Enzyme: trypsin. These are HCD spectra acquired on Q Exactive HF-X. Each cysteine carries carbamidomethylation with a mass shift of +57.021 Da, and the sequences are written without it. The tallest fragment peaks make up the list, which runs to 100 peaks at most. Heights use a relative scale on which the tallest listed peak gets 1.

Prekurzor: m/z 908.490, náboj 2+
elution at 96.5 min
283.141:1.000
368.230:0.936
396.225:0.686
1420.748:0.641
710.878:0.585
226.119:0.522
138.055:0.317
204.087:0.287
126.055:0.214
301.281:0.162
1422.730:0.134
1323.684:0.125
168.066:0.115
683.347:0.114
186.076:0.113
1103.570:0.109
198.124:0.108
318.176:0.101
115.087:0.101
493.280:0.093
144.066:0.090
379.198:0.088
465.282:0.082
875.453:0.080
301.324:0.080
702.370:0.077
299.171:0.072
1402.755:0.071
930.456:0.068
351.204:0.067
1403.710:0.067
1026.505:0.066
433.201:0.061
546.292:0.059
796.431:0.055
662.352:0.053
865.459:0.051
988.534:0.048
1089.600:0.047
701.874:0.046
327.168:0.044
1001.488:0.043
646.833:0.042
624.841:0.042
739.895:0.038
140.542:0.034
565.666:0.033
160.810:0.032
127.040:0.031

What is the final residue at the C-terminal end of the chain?
K, lysine.

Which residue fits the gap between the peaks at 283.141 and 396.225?
The gap amounts to 113.084; the matching residue is leucine or isoleucine (L/I) at residue mass 113.084.

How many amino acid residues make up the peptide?
A total of 17 residues.

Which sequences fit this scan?
PQGLPPSLTELHLDGNK
ID confidence: firm, 99%

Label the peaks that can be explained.
198.124 -> a2+, 226.119 -> b2+, 283.141 -> b3+, 299.171 -> int(QGL), 318.176 -> y3+, 368.230 -> a4+, 379.198 -> b4-NH3+, 396.225 -> b4+, 433.201 -> y4+, 465.282 -> a5+, 493.280 -> b5+, 546.292 -> y5+, 662.352 -> y12++, 683.347 -> y6+, 701.874 -> y13-H2O++, 702.370 -> y13-NH3++, 710.878 -> y13++, 796.431 -> y7+, 1323.684 -> y12+, 1402.755 -> y13-H2O+, 1403.710 -> y13-NH3+, 1420.748 -> y13+

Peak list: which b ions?
b2, b3, b4 and b5.